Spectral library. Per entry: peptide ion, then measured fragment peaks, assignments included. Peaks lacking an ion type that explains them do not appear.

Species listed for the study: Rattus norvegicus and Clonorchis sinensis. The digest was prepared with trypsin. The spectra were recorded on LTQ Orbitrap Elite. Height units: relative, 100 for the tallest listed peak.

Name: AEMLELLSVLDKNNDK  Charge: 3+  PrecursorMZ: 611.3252
1) 102.056|59% "E immonium"
2) 104.053|42% "M immonium"
3) 129.103|49% "y1-H2O"
4) 130.086|11% "y1-NH3"
5) 147.114|29% "y1"
6) 173.093|100% "a2"
7) 201.088|79% "b2"
8) 244.131|12% "y2-H2O"
9) 282.182|8% "internal-LSV-H2O"
10) 300.193|8% "internal-LSV"
11) 304.130|14% "a3"
12) 332.127|13% "b3"
13) 356.219|12% "internal-LEL"
14) 374.176|30% "internal-EML"
15) 376.182|9% "y3"
16) 490.228|17% "y4"
17) 618.323|18% "y5"
18) 716.318|8% "y6-NH3"
19) 733.353|20% "y6"
20) 829.411|8% "y7-NH3"
21) 846.438|25% "y7"
22) 945.496|8% "y8"
23) 1032.541|21% "y9"
Confidence in the match: almost certain

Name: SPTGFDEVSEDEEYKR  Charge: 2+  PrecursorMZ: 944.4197
1) 120.081|45% "F immonium"
2) 157.097|98% "a2"
3) 175.119|100% "y1"
4) 185.092|61% "b2"
5) 268.130|17% "b3-H2O"
6) 286.140|13% "b3"
7) 286.187|13% "y2-NH3"
8) 303.214|15% "y2"
9) 325.152|17% "b4-H2O"
10) 343.161|18% "b4"
11) 449.250|13% "y3-NH3"
12) 466.278|27% "y3"
13) 595.321|16% "y4"
14) 724.364|50% "y5"
15) 839.390|17% "y6"
16) 1055.468|37% "y8"
17) 1154.536|22% "y9"
18) 1283.584|21% "y10"
19) 1398.600|25% "y11"
20) 1602.695|18% "y13"
Confidence in the match: almost certain